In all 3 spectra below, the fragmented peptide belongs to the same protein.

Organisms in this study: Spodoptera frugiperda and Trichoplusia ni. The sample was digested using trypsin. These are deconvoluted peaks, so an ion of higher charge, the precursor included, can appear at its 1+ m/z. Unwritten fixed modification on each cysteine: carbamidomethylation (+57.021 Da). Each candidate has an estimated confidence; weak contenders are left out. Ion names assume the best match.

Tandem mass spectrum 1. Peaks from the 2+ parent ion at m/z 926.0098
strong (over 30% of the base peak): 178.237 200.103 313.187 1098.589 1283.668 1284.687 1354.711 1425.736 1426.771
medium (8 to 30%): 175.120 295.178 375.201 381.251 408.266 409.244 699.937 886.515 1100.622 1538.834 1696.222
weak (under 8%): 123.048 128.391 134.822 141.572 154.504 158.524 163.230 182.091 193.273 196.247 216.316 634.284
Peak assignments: y1+ +R = 175.12 | y3+ +AE = 375.20 | y7+ = 886.52 | y9+ +PD = 1098.59 | y11+ +GQ = 1283.67 | y12+ +A = 1354.71 | y13+ +A = 1425.74 | y14+ +L = 1538.83 | b2+ +QA = 200.10 | b3+ +I = 313.19 | b2-H2O+ = 182.09 | b3-H2O+ = 295.18 | b4-H2O+ = 408.27 | b4-NH3+ = 409.24
Candidate peptides:
#1 QAILAAGQPDLVWIAER (confidence 99%)

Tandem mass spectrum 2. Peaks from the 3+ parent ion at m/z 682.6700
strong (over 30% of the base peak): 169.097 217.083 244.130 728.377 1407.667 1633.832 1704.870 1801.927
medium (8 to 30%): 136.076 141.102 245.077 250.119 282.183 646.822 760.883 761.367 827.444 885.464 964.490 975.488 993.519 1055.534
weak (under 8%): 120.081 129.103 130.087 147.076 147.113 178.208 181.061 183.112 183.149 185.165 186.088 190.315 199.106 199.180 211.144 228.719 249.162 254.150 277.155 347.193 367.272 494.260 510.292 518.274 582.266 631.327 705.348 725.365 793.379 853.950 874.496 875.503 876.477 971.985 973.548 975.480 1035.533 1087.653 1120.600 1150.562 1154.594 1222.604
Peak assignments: y1+ +K = 147.11 | y3+ +AE = 347.19 | y4+ +F = 494.26 | y5+ +H = 631.33 | y6+ +P = 728.38 | y7+ +V = 827.44 | y8+ +H = 964.49 | y9+ +A = 1035.53 | y9++ = 518.27 | y10+ +D = 1150.56 | y12++ +AA = 646.82 | y13+ +D = 1407.67 | y14++ +I = 760.88 | y15+ +L = 1633.83 | y16+ +A = 1704.87 | y17+ +P = 1801.93 | b2+ +DE = 245.08 | y1-H2O+ = 129.10 | y1-NH3+ = 130.09 | a2+ = 217.08 | int. PA-CO = 141.10 | int. PA = 169.10 | int. PAL = 282.18 | int. PALID = 510.29 | int. PHFAE = 582.27 | immonium F = 120.08
Candidate peptides:
#1 DEPALIDAADAHVPHFAEK (confidence 99%)

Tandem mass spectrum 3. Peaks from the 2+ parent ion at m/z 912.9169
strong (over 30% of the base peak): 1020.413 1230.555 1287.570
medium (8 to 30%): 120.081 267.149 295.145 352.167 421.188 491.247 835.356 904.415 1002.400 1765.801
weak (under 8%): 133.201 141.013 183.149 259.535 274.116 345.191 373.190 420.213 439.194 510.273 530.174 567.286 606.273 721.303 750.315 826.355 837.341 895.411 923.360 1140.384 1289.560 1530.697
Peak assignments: y4+ = 420.21 | y5+ +A = 491.25 | y6+ +D = 606.27 | y7+ +D = 721.30 | y9+ +SD = 923.36 | y10+ +P = 1020.41 | y12+ +PL = 1230.56 | y13+ +G = 1287.57 | y16+ +GSV = 1530.70 | b2+ +FF = 295.15 | b3+ +G = 352.17 | b4+ +S = 439.19 | y10-H2O+ = 1002.40 | b4-H2O+ = 421.19 | a2+ = 267.15 | prec-NH3++ = 904.42 | int. PSDDD = 530.17 | immonium F = 120.08
Candidate peptides:
#1 FFGSVGPLPSDDDAGSEK (confidence 99%)

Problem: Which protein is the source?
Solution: Protein furry isoform X1 (LOC113504291, A0A7E5WQ86, Trichoplusia ni).